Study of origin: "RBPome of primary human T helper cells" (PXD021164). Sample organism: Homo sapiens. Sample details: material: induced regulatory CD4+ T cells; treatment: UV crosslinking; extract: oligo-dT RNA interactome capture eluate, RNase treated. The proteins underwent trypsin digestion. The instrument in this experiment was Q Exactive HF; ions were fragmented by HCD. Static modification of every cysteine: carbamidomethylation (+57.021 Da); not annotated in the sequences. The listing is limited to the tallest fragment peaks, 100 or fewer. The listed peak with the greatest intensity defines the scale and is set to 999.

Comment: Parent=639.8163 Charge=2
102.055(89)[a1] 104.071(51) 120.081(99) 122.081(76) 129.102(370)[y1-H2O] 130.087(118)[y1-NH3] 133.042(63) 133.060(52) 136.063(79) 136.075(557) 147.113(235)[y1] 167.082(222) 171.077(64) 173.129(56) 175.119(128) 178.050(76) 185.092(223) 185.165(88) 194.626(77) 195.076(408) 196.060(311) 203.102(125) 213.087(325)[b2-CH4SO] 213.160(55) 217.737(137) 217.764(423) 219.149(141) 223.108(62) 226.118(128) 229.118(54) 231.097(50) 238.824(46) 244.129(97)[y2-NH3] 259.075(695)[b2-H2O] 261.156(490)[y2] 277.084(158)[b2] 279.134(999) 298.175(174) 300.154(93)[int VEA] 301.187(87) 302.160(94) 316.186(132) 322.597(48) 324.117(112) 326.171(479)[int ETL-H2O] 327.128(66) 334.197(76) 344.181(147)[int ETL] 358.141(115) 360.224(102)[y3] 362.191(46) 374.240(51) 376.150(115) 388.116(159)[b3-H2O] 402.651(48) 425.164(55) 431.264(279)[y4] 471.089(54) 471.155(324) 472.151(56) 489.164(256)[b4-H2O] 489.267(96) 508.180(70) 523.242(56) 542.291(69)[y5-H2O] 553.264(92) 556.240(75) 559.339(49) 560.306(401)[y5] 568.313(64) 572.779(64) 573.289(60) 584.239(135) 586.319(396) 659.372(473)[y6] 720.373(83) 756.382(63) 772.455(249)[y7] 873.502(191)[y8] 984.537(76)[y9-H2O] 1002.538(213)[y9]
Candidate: EM(ox)ETLVEAVNK (prob. 99%)
Mods: oxidation on M2
Mass error: +0.6 ppm
Explained intensity: 42%
Backbone bonds with an ion: 9 of 10
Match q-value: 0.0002
Species: Homo sapiens
Measured neutral mass: 1277.618 Da
Order not fixed by the main ion series: E1-M2